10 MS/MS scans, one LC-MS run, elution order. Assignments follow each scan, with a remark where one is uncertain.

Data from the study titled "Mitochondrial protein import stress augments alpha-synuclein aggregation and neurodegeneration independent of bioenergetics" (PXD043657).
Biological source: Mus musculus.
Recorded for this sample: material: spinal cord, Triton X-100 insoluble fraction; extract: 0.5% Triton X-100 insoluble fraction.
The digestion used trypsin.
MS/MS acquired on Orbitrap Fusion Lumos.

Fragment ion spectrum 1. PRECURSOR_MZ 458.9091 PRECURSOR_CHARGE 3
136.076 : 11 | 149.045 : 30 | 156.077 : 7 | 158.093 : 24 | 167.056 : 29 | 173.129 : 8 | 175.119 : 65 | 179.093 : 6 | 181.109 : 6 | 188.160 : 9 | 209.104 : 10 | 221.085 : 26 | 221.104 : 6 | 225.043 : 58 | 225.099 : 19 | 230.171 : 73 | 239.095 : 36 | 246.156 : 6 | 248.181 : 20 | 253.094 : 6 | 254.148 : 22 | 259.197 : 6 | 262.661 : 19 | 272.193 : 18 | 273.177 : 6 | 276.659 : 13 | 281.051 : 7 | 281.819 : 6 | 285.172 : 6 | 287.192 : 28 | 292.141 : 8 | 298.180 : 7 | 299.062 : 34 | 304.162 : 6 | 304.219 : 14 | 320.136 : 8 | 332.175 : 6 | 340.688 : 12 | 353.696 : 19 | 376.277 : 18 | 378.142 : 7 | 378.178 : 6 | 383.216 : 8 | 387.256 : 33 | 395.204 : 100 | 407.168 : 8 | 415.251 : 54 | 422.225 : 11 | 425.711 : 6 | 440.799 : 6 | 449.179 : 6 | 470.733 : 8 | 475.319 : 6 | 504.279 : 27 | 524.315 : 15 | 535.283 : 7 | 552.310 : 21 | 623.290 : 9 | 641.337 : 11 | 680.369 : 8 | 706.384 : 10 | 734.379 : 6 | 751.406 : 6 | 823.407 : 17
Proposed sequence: no peptide assigned
Precursor neutral mass: 1373.705 Da

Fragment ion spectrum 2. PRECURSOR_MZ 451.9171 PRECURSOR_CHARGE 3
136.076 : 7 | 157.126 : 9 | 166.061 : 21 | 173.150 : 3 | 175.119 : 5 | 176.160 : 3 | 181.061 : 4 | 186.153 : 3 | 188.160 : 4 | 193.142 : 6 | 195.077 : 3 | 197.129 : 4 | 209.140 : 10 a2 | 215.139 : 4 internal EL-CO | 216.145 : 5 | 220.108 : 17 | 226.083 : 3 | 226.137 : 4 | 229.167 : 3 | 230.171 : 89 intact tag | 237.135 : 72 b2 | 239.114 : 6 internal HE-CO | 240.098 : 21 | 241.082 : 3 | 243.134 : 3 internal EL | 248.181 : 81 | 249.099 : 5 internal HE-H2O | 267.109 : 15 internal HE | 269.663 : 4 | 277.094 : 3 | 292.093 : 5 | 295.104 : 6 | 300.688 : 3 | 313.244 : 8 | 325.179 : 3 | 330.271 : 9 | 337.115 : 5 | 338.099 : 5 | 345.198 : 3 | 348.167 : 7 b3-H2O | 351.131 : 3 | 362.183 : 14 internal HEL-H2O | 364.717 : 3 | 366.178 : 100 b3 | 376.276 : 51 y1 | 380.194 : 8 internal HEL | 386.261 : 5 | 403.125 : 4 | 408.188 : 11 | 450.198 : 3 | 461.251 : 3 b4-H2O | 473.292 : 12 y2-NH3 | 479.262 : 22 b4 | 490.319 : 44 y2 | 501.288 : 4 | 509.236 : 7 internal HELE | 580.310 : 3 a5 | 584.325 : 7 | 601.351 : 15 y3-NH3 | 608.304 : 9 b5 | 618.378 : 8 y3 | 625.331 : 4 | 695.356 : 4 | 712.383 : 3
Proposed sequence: VHELEQQNK[TMT6plex], probability 0.99
Elemental formula: C55[13C]4H97N16[15N]O19 | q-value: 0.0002 | From protein: Neurofilament light polypeptide (Nefl, P08551) | Protein positions: 108-116 | Protein's organism: Mus musculus | Precursor neutral mass: 1352.729 Da

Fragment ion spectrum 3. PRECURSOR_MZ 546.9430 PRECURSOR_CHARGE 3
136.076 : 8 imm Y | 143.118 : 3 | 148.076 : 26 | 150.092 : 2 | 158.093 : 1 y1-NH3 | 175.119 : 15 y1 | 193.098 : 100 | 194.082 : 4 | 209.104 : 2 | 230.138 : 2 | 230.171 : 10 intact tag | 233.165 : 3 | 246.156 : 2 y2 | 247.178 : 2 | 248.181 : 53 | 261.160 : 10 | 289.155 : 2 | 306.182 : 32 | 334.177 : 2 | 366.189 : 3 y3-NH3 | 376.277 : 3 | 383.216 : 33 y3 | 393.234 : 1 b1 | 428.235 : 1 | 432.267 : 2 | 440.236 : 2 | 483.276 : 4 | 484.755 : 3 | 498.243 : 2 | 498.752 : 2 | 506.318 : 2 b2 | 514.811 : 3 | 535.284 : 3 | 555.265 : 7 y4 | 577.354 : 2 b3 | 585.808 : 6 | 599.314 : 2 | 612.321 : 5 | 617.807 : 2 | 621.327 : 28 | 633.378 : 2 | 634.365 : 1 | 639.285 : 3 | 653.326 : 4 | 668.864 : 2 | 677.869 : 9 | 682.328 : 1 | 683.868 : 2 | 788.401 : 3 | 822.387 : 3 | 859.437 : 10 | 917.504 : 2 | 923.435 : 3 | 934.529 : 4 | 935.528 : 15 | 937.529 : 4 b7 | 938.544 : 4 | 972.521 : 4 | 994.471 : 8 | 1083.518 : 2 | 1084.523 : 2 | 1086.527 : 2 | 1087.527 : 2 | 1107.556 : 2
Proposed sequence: [TMT6plex]-YLATASTM[Oxidation]D[Carbamidomethyl]HAR, probability 0.20; else [TMT6plex]-YLATASTM[Oxidation]DH[Carbamidomethyl]AR, probability 0.15
Same sequence; the site is what is uncertain.
Precursor neutral mass: 1637.807 Da

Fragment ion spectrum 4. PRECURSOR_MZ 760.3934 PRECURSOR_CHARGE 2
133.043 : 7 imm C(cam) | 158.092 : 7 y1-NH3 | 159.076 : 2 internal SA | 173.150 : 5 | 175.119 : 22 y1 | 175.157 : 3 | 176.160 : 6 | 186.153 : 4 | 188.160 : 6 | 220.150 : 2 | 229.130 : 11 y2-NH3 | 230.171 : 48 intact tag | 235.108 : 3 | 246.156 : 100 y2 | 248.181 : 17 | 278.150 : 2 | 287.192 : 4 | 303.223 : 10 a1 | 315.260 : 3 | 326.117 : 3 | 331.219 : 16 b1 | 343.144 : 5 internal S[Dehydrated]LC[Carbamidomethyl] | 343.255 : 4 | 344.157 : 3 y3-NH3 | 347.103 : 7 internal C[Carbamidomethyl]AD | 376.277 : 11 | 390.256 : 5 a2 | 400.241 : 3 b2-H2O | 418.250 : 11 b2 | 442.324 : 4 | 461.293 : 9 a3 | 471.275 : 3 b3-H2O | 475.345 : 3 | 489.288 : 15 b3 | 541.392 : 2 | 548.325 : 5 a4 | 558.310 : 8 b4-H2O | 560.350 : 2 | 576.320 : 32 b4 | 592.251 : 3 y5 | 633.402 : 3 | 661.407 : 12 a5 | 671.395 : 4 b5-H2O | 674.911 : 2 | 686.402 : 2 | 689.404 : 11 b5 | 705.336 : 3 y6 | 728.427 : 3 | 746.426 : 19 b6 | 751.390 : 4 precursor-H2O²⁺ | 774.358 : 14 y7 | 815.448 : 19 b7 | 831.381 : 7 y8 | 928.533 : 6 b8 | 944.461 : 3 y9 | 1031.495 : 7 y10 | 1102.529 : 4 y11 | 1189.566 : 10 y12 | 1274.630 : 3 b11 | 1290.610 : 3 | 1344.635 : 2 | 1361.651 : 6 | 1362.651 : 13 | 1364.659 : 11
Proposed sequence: [TMT6plex]-TSASIGS[Dehydrated]LC[Carbamidomethyl]ADAR, probability 0.90
Elemental formula: C59[13C]4H107N18[15N]O22S | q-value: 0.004 | From protein: Myelin proteolipid protein (Plp1, P60202) | Protein positions: 193-205 | Protein's organism: Mus musculus | Precursor neutral mass: 1518.772 Da

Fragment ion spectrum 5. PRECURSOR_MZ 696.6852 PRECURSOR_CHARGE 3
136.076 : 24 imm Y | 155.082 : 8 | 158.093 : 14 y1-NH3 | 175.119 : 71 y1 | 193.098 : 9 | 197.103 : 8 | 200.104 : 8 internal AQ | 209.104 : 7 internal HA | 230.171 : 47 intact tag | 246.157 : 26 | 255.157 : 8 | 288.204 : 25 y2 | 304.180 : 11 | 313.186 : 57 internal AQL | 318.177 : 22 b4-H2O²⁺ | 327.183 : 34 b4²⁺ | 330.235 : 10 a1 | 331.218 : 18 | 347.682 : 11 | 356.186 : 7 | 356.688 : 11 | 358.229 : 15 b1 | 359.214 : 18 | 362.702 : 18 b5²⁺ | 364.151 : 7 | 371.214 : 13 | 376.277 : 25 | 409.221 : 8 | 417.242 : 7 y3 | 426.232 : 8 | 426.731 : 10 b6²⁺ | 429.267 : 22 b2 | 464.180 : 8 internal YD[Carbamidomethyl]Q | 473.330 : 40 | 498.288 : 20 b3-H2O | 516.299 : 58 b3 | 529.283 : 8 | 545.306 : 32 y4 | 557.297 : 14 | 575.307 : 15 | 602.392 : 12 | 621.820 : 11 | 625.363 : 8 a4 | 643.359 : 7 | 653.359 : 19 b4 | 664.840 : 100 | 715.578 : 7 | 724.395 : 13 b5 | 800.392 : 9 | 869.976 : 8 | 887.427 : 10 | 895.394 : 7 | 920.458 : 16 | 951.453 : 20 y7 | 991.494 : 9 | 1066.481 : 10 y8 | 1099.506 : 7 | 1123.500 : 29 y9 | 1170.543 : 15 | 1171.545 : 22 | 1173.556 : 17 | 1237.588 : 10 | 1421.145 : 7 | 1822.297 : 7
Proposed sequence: [TMT6plex]-QASHAQLGDAYD[Carbamidomethyl]QEIR, probability 0.70
Precursor neutral mass: 2087.034 Da

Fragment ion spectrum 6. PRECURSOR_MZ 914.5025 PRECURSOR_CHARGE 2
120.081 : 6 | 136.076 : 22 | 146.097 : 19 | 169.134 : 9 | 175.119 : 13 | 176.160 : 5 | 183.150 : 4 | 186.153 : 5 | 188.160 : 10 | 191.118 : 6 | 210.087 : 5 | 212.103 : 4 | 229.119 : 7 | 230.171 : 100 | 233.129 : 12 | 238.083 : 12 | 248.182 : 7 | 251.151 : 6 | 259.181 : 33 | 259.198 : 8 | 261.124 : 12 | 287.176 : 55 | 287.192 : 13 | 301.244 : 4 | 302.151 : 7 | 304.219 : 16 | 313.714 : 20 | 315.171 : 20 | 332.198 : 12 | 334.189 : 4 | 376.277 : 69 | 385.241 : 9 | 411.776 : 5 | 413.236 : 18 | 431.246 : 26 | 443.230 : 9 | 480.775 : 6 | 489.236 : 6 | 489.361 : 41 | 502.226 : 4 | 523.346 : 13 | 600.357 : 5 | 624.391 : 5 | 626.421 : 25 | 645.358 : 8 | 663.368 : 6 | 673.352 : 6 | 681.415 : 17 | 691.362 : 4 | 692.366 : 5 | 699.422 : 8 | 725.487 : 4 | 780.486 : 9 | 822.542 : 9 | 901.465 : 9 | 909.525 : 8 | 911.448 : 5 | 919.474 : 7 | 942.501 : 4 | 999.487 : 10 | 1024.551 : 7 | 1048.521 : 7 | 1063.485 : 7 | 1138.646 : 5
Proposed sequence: unassigned
Precursor neutral mass: 1826.990 Da

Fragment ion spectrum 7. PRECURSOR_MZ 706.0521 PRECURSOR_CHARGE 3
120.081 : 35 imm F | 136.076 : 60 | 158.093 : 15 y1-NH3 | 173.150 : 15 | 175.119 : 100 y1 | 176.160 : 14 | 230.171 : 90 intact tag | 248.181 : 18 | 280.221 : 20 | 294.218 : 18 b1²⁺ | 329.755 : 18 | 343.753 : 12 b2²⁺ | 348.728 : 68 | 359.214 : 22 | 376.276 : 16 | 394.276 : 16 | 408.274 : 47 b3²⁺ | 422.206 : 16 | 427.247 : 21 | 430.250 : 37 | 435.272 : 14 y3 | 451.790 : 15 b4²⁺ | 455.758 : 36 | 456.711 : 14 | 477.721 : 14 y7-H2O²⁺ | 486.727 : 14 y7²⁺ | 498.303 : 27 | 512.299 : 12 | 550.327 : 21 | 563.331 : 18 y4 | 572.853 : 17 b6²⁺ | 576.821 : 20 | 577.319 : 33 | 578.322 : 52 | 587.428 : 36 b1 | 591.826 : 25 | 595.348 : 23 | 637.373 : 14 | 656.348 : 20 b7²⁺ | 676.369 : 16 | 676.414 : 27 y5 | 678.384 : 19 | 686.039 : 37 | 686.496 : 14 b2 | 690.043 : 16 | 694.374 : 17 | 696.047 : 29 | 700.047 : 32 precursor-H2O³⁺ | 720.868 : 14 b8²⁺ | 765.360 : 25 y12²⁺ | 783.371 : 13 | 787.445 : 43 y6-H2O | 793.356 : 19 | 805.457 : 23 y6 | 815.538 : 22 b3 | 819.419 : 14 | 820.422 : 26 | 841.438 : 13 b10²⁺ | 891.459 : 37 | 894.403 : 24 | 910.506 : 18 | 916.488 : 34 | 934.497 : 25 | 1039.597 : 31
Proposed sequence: [TMT6plex]-K[TMT6plex]VESLEEEIQFLR, carrying a calcium ion in place of two protons (+37.947 Da) at an undetermined site, probability 0.90
From protein: Glial fibrillary acidic protein (Gfap, P03995) | Protein positions: 186-198 | Protein's organism: Mus musculus | Precursor neutral mass: 2115.134 Da

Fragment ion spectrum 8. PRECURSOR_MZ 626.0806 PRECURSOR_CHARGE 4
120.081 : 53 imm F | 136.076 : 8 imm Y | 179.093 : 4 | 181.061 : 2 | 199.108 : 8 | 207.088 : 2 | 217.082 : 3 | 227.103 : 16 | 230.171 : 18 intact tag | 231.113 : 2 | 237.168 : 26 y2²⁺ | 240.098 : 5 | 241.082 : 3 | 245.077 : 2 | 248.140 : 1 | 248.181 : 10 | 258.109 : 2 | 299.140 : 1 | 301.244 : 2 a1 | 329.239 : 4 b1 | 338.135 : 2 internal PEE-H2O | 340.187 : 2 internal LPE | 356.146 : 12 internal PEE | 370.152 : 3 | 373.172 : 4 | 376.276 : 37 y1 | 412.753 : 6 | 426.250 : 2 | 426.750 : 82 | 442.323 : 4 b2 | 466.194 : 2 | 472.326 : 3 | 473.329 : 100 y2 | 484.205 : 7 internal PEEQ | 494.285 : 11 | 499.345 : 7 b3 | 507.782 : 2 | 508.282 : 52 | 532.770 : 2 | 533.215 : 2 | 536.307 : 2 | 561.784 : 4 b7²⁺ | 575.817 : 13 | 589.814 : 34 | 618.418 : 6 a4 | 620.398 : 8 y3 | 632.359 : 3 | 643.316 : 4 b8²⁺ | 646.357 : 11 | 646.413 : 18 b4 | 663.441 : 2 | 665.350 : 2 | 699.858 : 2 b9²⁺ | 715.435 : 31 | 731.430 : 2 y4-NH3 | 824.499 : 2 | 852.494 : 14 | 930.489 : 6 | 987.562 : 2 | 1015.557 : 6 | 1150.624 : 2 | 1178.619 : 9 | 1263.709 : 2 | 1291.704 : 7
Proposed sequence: [TMT6plex]-VLGFC[Carbamidomethyl]H[Oxidation]YYLPEEQFPK[TMT6plex], probability 0.75
Precursor neutral mass: 2500.293 Da

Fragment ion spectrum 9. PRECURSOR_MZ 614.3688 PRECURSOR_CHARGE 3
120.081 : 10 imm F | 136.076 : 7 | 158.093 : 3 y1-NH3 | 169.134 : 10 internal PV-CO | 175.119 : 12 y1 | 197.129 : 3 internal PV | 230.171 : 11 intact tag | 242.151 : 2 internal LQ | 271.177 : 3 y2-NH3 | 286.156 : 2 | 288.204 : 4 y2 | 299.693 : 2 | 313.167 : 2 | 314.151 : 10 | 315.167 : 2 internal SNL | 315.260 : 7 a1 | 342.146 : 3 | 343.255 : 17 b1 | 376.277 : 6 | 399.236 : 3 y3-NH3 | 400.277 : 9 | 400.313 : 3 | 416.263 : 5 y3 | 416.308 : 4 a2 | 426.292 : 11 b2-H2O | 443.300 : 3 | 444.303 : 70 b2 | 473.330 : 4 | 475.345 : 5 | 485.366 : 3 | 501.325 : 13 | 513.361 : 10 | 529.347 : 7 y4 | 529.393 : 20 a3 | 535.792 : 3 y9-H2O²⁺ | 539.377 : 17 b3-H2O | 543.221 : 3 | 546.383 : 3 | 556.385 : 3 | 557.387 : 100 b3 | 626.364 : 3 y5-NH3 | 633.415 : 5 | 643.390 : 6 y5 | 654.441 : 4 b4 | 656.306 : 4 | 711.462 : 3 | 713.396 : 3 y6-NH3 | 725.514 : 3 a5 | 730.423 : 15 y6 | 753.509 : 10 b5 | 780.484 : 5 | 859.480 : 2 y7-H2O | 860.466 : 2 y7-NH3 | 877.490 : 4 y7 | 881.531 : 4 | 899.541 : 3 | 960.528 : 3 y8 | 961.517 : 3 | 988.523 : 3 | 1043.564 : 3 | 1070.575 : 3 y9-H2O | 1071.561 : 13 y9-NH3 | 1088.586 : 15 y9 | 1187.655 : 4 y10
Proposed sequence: [TMT6plex]-ITIPVQT[Dehydrated]FSNLQIR, probability 0.85
Elemental formula: C82[13C]4H142N21[15N]O22 | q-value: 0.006 | From protein: Glial fibrillary acidic protein (Gfap, P03995) | Protein positions: 374-387 | Protein's organism: Mus musculus | Precursor neutral mass: 1840.085 Da

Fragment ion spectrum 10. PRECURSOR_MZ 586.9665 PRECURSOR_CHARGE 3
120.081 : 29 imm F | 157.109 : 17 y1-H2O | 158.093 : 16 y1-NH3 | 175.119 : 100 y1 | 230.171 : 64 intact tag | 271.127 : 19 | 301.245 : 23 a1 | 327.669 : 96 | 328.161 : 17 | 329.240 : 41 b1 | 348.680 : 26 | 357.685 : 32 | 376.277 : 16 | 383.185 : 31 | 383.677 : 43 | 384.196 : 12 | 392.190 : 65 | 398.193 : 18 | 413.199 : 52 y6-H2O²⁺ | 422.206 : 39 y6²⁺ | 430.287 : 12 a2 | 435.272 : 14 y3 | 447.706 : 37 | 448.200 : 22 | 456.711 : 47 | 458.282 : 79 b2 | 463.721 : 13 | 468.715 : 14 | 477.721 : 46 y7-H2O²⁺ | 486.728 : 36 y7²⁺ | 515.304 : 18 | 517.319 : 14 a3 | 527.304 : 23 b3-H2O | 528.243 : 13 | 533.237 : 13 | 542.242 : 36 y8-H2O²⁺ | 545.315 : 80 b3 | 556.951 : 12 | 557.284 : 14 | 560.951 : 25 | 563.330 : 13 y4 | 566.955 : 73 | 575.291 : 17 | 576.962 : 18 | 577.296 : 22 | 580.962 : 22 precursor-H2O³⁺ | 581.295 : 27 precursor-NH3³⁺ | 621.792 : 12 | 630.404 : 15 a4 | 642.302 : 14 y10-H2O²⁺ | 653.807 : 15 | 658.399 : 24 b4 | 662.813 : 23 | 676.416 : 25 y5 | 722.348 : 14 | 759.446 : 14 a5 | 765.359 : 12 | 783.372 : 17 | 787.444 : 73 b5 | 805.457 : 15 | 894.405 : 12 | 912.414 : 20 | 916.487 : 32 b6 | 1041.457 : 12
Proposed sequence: [TMT6plex]-VESLEEEIQFLR plus a calcium ion in place of two protons (+37.947 Da), site not determined, probability 0.90
From protein: Glial fibrillary acidic protein (Gfap, P03995) | Protein positions: 187-198 | Protein's organism: Mus musculus | Precursor neutral mass: 1757.878 Da